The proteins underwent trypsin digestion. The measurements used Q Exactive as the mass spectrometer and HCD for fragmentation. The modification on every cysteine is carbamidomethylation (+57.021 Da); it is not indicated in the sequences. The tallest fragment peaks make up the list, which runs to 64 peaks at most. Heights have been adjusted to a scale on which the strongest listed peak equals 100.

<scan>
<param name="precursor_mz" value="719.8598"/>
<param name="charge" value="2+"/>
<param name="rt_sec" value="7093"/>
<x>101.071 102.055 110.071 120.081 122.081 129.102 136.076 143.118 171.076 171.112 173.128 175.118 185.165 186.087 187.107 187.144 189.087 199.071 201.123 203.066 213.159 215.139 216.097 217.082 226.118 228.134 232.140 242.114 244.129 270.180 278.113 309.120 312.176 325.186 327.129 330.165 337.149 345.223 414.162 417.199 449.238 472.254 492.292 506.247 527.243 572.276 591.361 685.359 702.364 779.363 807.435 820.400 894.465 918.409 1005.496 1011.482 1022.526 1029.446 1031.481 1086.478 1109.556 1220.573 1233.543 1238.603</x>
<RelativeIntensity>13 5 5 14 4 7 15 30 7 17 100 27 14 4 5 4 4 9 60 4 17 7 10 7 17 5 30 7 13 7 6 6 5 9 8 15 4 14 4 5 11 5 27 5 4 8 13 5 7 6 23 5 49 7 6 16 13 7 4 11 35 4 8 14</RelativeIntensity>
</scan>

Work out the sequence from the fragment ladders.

The neutral mass of the precursor (m/z 719.8598, 2+) is 1437.705 Da.

The y series is read from the C-terminus and starts from water plus a proton (19.018):
y1 175.118: +156.100 = R
y2 232.140: +57.022 = G
y3 345.223: +113.083 = L/I
y4 492.292: +147.069 = F
y5 591.361: +99.069 = V
y7 807.435: +216.074 = possibly D + T, or E + S (order not shown)
y8 894.465: +87.030 = S
y9 1022.526: +128.061 = Q
y10 1109.556: +87.030 = S
y11 1238.603: +129.047 = E
The last y ion falls 200.11 short of MH+, which corresponds to possibly L/I + S, or T + V (order not shown)

The b-ion series, read from the N-terminus, with a start of 1.007 (one proton):
b2 201.123: +200.116 = possibly L/I + S, or T + V (order not shown)
b3 330.165: +129.042 = E
b4 417.199: +87.034 = S

That gives <gap 200.116>ESQS<gap 216.074>VFLGR; these steps do not settle the rest. Each L may be isoleucine.

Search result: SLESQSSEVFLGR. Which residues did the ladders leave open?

200.116 = SL (calculated 200.116)
216.074 = SE (calculated 216.075)
Calculated mass 1437.710 Da; observed 1437.705 Da.

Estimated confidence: high
Annotation: 101.071 = Q immonium, 102.055 = E immonium, 120.081 = F immonium, 143.118 = internal LG-CO, 171.112 = internal LG, 173.128 = a2, 175.118 = y1, 189.087 = internal ES-CO, 199.071 = internal ES-H2O, 201.123 = b2, 216.097 = internal SQ, 217.082 = internal ES, 232.140 = y2, 330.165 = b3, 345.223 = y3, 417.199 = b4, 492.292 = y4, 527.243 = b5-H2O, 591.361 = y5, 807.435 = y7, 894.465 = y8, 1005.496 = y9-NH3, 1022.526 = y9, 1109.556 = y10, 1238.603 = y11